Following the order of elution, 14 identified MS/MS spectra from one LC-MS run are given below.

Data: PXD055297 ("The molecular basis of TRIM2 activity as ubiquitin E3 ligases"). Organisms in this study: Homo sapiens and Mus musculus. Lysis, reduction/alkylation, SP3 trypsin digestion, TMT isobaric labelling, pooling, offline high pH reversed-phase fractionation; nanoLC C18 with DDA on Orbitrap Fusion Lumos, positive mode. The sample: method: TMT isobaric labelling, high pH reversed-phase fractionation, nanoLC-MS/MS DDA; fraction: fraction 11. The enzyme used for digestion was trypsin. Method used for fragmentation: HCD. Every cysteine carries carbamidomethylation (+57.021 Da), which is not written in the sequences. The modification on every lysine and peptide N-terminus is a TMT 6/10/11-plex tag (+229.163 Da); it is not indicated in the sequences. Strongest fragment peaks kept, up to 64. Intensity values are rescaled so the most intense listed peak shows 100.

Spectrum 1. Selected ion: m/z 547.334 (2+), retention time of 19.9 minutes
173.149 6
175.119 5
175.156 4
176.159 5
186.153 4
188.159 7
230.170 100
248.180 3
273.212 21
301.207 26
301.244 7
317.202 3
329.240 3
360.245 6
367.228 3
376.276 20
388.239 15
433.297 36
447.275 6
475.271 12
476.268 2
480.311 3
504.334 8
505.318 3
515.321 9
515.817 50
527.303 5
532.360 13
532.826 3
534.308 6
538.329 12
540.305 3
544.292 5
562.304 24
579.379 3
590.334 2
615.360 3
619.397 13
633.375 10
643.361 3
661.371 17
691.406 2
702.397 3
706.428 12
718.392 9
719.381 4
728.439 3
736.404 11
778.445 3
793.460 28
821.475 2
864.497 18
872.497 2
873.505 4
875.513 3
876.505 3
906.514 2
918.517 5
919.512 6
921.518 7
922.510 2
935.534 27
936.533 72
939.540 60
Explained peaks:
376.276 → y1
433.297 → y2
532.360 → y3
619.397 → y4
706.428 → y5
793.460 → y6
301.207 → b1
388.239 → b2
475.271 → b3
562.304 → b4
661.371 → b5
718.392 → b6
544.292 → b4-H2O
643.361 → b5-H2O
273.212 → a1
360.245 → a2
447.275 → a3
534.308 → a4
633.375 → a5
538.329 → precursor-H2O++
230.170 → tag ion
Peptide candidates:
1. ASSSVGK	0.99
Bonds covered: 6 of 6
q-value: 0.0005

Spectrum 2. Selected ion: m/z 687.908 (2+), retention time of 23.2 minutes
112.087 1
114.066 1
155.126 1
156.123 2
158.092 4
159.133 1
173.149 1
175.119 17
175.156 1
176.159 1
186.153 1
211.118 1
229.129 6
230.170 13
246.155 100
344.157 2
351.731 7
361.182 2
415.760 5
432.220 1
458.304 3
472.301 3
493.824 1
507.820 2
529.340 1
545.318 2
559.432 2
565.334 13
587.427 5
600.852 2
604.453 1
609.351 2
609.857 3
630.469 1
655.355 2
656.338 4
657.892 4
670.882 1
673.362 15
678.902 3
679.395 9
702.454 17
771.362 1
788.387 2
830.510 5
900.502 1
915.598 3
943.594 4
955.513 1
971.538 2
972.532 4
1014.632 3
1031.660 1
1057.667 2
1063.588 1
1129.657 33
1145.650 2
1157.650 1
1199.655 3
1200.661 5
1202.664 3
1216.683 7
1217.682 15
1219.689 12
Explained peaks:
175.119 → y1
246.155 → y2
361.182 → y3
432.220 → y4
673.362 → y6
788.387 → y7
587.427 → b1
702.454 → b2
830.510 → b3
943.594 → b4
472.301 → b4++
1014.632 → b5
507.820 → b5++
1129.657 → b6
565.334 → b6++
600.852 → b7++
158.092 → y1-NH3
229.129 → y2-NH3
344.157 → y3-NH3
655.355 → y6-H2O
656.338 → y6-NH3
771.362 → y7-NH3
559.432 → a1
915.598 → a4
678.902 → precursor-H2O++
679.395 → precursor-NH3++
112.087 → Imm-R-NH3
230.170 → tag ion
Peptide candidates:
1. KDQLADAR	0.99
Bonds covered: 7 of 7
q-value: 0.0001

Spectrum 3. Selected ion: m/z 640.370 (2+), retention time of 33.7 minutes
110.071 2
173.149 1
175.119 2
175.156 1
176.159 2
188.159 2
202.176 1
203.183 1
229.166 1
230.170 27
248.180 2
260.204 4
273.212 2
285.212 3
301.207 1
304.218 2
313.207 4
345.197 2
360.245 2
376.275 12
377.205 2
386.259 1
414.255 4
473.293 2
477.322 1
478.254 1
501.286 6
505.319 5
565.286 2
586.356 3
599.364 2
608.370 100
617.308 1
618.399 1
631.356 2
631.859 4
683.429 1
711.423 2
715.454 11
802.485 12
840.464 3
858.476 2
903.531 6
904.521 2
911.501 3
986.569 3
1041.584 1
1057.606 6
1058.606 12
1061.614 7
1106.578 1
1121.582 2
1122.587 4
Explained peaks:
376.275 → y1
505.319 → y2
618.399 → y3
715.454 → y4
802.485 → y5
903.531 → y6
377.205 → b1
478.254 → b2
565.286 → b3
414.255 → b2-CH4SO
501.286 → b3-CH4SO
711.423 → b5-CH4SO
840.464 → b6-CH4SO
608.370 → precursor-CH4SO++
631.356 → precursor-H2O++
631.859 → precursor-NH3++
230.170 → tag ion
Peptide candidates:
1. M[Oxidation]TSPLEK	0.99
Bonds covered: 6 of 6
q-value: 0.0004

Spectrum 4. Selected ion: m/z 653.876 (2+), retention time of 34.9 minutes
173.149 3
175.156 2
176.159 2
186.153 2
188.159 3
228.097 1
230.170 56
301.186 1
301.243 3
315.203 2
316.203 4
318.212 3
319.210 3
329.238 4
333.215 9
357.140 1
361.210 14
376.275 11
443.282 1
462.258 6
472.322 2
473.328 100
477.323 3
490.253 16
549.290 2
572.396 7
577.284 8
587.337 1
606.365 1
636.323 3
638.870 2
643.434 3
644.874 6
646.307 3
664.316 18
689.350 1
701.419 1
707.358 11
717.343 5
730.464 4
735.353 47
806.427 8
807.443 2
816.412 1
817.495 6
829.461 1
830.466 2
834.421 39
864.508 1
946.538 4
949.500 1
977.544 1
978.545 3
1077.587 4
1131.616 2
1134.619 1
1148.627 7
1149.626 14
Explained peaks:
376.275 → y1
473.328 → y2
572.396 → y3
643.434 → y4
730.464 → y5
817.495 → y6
946.538 → y7
361.210 → b1
490.253 → b2
577.284 → b3
664.316 → b4
735.353 → b5
834.421 → b6
646.307 → b4-H2O
717.343 → b5-H2O
816.412 → b6-H2O
333.215 → a1
462.258 → a2
549.290 → a3
636.323 → a4
707.358 → a5
806.427 → a6
644.874 → precursor-H2O++
230.170 → tag ion
Peptide candidates:
1. MESSAVPK	0.99
Bonds covered: 7 of 7
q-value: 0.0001
Probable second peptide in the scan: VNGSLETK, 2+, precursor 653.39. Ions: b2 443.282, y2 477.323, b4 587.337, y3 606.365, b6 829.461, y7 977.544

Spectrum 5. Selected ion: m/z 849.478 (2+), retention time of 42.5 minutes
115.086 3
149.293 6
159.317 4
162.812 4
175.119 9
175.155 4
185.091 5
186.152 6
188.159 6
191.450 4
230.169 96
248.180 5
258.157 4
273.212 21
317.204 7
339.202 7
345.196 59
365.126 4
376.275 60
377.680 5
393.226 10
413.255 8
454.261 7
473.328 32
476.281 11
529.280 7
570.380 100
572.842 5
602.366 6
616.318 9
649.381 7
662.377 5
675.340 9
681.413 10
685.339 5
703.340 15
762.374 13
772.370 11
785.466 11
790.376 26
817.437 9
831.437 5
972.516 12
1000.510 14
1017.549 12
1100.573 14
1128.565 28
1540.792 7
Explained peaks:
376.275 → y1
473.328 → y2
570.380 → y3
345.196 → b1
529.280 → b3
616.318 → b4
703.340 → b5
790.376 → b6
1000.510 → b8
1128.565 → b9
681.413 → y4-NH3
685.339 → b5-H2O
772.370 → b6-H2O
317.204 → a1
972.516 → a8
1100.573 → a9
185.091 → int. PS
339.202 → int. PLQ
230.169 → tag ion
Peptide candidates:
1. DPSSSSPLQPPK	0.99
Bonds covered: 9 of 11
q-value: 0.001

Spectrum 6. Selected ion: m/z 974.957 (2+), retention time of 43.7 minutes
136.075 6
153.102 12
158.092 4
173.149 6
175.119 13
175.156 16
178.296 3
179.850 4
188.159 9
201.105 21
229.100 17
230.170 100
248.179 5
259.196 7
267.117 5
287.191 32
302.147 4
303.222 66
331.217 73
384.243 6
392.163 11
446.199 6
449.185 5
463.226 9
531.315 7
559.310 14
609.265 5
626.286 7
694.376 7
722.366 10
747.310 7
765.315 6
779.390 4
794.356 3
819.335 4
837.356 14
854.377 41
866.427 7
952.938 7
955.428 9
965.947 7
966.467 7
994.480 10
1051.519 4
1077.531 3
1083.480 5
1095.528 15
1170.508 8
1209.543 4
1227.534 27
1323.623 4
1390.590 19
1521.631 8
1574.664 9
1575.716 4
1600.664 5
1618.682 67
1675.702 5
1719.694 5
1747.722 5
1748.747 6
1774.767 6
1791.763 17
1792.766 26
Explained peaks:
175.119 → y1
463.226 → y5
626.286 → y6
854.377 → y8
955.428 → y9
1083.480 → y10
1170.508 → y11
1227.534 → y12
1390.590 → y13
1521.631 → y14
1618.682 → y15
331.217 → b1
559.310 → b3
722.366 → b4
779.390 → b5
866.427 → b6
994.480 → b7
1095.528 → b8
1323.623 → b10
1774.767 → b15
158.092 → y1-NH3
302.147 → y3-NH3
446.199 → y5-NH3
609.265 → y6-NH3
837.356 → y8-NH3
1209.543 → y12-H2O
1600.664 → y15-H2O
1077.531 → b8-H2O
303.222 → a1
531.315 → a3
694.376 → a4
965.947 → precursor-H2O++
201.105 → int. PM-CO
229.100 → int. PM
392.163 → int. PMY
449.185 → int. PMYG
136.075 → Imm-Y
230.170 → tag ion
Peptide candidates:
1. TPMYGSQTPMYGSGSR	0.99
Bonds covered: 11 of 15
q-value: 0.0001

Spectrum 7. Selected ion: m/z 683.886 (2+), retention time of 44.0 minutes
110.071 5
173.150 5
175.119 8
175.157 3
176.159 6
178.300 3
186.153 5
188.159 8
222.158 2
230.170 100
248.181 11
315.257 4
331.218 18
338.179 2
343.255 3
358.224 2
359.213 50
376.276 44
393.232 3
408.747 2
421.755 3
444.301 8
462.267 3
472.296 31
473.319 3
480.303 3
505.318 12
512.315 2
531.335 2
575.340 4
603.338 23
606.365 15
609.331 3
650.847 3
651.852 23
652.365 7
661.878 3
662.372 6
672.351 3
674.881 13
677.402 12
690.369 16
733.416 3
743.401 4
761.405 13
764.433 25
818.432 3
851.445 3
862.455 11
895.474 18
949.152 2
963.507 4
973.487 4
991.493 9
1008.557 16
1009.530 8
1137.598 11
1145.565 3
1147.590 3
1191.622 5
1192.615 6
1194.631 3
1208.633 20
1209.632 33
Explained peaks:
376.276 → y1
505.318 → y2
606.365 → y3
677.402 → y4
764.433 → y5
895.474 → y6
1008.557 → y7
359.213 → b1
472.296 → b2
603.338 → b3
690.369 → b4
761.405 → b5
862.455 → b6
991.493 → b7
743.401 → b5-H2O
973.487 → b7-H2O
331.218 → a1
444.301 → a2
575.340 → a3
662.372 → a4
733.416 → a5
963.507 → a7
674.881 → precursor-H2O++
230.170 → tag ion
Peptide candidates:
1. ELMSATEK	0.99
Bonds covered: 7 of 7
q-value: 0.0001

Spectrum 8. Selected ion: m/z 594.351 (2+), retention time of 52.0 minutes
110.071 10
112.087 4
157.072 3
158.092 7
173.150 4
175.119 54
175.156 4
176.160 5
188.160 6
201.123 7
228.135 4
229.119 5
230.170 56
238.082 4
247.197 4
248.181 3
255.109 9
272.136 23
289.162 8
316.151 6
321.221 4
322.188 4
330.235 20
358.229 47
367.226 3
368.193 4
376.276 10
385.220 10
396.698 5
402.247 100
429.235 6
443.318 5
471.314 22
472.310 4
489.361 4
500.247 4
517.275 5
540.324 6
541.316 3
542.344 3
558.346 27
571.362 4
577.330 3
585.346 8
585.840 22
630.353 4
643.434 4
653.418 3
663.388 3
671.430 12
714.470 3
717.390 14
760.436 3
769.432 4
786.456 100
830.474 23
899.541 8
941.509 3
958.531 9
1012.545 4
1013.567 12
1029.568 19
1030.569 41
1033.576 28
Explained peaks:
175.119 → y1
289.162 → y2
402.247 → y3
517.275 → y4
630.353 → y5
717.390 → y6
830.474 → y7
358.229 → b1
471.314 → b2
558.346 → b3
671.430 → b4
786.456 → b5
899.541 → b6
158.092 → y1-NH3
272.136 → y2-NH3
385.220 → y3-NH3
500.247 → y4-NH3
541.316 → b3-NH3
653.418 → b4-H2O
769.432 → b5-NH3
330.235 → a1
443.318 → a2
643.434 → a4
585.346 → precursor-H2O++
585.840 → precursor-NH3++
201.123 → int. LS
228.135 → int. IN
229.119 → int. LD
316.151 → int. SLD
429.235 → int. LSLD
112.087 → Imm-R-NH3
230.170 → tag ion
Peptide candidates:
1. QLSLDINR	0.99
Bonds covered: 7 of 7
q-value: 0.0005

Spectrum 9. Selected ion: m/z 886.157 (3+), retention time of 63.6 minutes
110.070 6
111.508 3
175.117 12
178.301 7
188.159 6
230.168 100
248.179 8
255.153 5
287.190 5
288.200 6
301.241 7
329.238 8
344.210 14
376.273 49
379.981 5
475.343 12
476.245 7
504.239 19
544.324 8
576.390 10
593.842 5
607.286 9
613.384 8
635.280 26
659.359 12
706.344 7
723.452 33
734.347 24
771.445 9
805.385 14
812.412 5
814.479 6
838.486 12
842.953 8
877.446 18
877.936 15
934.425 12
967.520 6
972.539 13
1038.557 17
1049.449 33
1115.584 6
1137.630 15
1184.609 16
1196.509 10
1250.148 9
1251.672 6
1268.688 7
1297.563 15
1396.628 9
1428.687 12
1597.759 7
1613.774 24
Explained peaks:
175.117 → y1
288.200 → y2
814.479 → y7
972.539 → y9
1184.609 → y11
771.445 → y12++
329.238 → b1
544.324 → b3
659.359 → b4
1115.584 → b8
842.953 → b11++
301.241 → a1
230.168 → tag ion
Peptide candidates:
1. VSQDLDVEKPDASPTSLQLR	0.90
Bonds covered: 9 of 19
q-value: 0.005
Probable second peptide in the scan: NCMVAEDFTVK, 2+, precursor 886.46. Ions: y1 376.273, y2 475.343, b2 504.239, y3 576.390, b3 635.280, y4 723.452, b4 734.347, b5 805.385, y5 838.486, b6 934.425, y6 967.520, y7 1038.557, b7 1049.449, y8 1137.630, b9 1297.563, b10 1396.628, y10 1428.687

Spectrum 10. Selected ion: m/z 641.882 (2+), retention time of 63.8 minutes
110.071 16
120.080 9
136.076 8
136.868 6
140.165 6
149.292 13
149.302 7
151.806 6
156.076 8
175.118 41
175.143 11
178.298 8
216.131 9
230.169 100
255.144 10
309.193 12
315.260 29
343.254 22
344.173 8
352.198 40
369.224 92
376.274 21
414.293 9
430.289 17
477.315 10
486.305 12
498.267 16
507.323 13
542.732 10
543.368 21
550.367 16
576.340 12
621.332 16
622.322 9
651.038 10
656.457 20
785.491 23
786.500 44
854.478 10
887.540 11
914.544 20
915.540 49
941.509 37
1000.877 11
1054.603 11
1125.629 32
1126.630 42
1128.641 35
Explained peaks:
175.118 → y1
369.224 → y3
498.267 → y4
343.254 → b1
430.289 → b2
543.368 → b3
656.457 → b4
785.491 → b5
914.544 → b6
255.144 → y2-NH3
352.198 → y3-NH3
315.260 → a1
230.169 → tag ion
Peptide candidates:
1. ISILEEPPR	0.99
Bonds covered: 7 of 8
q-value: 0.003

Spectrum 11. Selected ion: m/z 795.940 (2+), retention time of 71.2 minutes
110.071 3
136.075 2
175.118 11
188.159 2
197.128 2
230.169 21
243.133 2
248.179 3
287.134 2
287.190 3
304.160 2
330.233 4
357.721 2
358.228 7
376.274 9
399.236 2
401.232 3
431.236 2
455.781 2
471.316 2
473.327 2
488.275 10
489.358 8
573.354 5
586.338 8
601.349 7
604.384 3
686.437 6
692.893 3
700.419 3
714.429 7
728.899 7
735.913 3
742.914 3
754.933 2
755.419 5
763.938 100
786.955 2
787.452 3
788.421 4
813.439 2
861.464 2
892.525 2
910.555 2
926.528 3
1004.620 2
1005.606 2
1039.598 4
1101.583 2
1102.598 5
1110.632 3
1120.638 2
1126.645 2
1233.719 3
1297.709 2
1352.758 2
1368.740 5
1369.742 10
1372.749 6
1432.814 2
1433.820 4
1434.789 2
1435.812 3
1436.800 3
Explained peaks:
175.118 → y1
304.160 → y2
488.275 → y4
287.190 → b1
401.232 → b2
601.349 → b4
714.429 → b5
861.464 → b6
287.134 → y2-NH3
399.236 → y3-H2O
813.439 → y7-CH4SO
926.528 → y8-CH4SO
1126.645 → y10-CH4SO
910.555 → b7-CH4SO
1039.598 → b8-CH4SO
1110.632 → b9-CH4SO
1352.758 → b11-CH4SO
573.354 → a4
686.437 → a5
763.938 → precursor-CH4SO++
230.169 → tag ion
Peptide candidates:
1. GNSIIM[Oxidation]LEALER	0.90
Bonds covered: 8 of 11
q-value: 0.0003

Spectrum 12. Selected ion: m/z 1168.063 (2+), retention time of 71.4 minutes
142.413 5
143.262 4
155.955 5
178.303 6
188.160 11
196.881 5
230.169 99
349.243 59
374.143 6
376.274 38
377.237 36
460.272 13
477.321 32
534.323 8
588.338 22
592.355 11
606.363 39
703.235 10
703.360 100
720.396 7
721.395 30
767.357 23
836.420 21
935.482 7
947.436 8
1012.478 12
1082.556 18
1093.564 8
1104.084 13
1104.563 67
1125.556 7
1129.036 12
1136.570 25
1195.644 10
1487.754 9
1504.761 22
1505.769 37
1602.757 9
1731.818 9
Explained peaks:
376.274 → y1
477.321 → y2
606.363 → y3
721.395 → y4
836.420 → y5
935.482 → y6
1082.556 → y7
1195.644 → y8
377.237 → b1
767.357 → b4
1504.761 → y11-CH4SO
460.272 → b2-CH4SO
703.360 → b4-CH4SO
349.243 → a1
230.169 → tag ion
1505.769 → y11-CH4SO isotope
Peptide candidates:
1. FM[Oxidation]QDPM[Oxidation]EIFVDDETK	0.99
Bonds covered: 10 of 14
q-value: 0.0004

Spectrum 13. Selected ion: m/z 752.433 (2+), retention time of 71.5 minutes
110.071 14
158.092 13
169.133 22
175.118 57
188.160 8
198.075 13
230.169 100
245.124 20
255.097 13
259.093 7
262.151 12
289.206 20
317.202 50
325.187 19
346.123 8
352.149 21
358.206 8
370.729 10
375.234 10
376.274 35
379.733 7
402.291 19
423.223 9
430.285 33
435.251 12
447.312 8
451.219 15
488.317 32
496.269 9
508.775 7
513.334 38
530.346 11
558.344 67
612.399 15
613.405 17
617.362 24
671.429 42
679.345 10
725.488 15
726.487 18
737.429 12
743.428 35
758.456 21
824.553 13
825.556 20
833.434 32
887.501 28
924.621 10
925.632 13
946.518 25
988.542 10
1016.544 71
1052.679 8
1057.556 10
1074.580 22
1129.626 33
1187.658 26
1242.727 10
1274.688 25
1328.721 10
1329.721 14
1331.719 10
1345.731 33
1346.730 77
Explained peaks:
175.118 → y1
262.151 → y2
375.234 → y3
488.317 → y4
617.362 → y5
833.434 → y7
946.518 → y8
1074.580 → y9
1187.658 → y10
317.202 → b1
430.285 → b2
558.344 → b3
671.429 → b4
758.456 → b5
887.501 → b6
1016.544 → b7
1129.626 → b8
158.092 → y1-NH3
245.124 → y2-NH3
358.206 → y3-NH3
1057.556 → y9-NH3
289.206 → a1
402.291 → a2
530.346 → a3
743.428 → precursor-H2O++
259.093 → int. EE
346.123 → int. SEE
230.169 → tag ion
Peptide candidates:
1. SLQISEELLSR	0.99
Bonds covered: 10 of 10
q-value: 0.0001

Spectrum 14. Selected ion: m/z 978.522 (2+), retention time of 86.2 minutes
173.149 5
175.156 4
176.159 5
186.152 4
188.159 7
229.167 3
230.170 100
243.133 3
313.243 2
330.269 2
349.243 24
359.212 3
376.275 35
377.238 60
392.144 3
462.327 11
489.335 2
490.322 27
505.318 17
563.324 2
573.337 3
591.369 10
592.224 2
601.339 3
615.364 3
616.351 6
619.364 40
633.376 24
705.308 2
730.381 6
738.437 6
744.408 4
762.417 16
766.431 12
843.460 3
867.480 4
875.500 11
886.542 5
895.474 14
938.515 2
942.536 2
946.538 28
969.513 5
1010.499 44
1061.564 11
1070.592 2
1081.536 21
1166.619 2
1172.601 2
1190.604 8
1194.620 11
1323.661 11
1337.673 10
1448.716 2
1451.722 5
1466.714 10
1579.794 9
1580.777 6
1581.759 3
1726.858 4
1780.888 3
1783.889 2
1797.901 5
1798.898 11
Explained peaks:
376.275 → y1
505.318 → y2
633.376 → y3
762.417 → y4
875.500 → y5
946.538 → y6
1061.564 → y7
1190.604 → y8
1337.673 → y9
1466.714 → y10
1579.794 → y11
377.238 → b1
490.322 → b2
619.364 → b3
766.431 → b4
895.474 → b5
1010.499 → b6
1081.536 → b7
1194.620 → b8
1323.661 → b9
1451.722 → b10
615.364 → y3-H2O
616.351 → y3-NH3
744.408 → y4-H2O
1172.601 → y8-H2O
1448.716 → y10-H2O
349.243 → a1
462.327 → a2
591.369 → a3
738.437 → a4
867.480 → a5
1166.619 → a8
969.513 → precursor-H2O++
243.133 → int. IE
392.144 → int. FED
230.170 → tag ion
Peptide candidates:
1. FIEFEDALEQEK	0.99
Bonds covered: 11 of 11
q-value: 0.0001